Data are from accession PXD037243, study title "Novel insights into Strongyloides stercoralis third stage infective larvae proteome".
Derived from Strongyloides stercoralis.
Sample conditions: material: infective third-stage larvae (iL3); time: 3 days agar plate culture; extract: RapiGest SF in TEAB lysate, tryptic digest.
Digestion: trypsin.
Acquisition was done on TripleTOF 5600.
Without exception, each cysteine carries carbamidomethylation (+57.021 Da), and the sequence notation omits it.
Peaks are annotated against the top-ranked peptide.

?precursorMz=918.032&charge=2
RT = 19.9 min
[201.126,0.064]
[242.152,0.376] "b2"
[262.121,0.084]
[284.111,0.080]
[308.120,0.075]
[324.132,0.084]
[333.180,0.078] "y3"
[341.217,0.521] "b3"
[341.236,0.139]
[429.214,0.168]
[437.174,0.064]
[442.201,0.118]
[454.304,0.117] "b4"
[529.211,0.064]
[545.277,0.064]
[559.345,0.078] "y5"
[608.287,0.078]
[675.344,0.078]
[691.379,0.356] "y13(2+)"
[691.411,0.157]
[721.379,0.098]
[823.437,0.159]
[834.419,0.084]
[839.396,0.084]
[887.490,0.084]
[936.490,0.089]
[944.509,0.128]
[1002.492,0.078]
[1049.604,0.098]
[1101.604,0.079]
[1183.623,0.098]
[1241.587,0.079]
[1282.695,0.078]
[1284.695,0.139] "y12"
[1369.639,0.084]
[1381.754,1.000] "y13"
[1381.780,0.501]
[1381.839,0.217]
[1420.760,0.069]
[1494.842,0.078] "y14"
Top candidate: LQVIPPEIGTLDLIGEK, probable, 90%
Molecular formula: C84H143N19O26; Share of listed intensity explained: 45%; Backbone bonds with an ion: 6 of 16; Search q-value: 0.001; Organism: Strongyloides stercoralis; Residues whose order the peaks leave open: L1-Q2, P6-D12, G15-K17